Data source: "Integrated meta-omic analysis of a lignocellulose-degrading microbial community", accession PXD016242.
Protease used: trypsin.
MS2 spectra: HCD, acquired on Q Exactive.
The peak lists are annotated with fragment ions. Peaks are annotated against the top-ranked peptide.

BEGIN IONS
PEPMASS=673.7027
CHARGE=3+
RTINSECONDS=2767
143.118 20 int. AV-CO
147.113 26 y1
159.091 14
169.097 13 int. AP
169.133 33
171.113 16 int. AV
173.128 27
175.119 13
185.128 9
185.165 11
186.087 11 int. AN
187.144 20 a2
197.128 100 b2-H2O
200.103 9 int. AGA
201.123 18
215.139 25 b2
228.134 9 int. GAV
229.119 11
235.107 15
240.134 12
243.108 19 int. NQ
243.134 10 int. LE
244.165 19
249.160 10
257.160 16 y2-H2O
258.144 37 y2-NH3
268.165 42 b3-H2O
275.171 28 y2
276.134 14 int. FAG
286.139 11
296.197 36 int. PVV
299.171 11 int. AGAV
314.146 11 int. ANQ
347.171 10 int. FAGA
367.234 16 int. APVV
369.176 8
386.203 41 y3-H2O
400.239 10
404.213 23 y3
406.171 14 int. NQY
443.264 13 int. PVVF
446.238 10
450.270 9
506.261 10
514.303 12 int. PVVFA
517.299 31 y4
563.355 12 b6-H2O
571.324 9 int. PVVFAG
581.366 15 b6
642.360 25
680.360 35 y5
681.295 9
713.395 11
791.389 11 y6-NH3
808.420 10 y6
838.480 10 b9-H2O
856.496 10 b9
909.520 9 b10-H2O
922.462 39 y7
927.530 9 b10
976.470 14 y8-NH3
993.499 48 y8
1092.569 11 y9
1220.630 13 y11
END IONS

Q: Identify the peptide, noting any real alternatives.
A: LTAPVVFAGAVANQYLEQK
P(correct): 99%

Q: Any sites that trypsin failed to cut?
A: None were missed.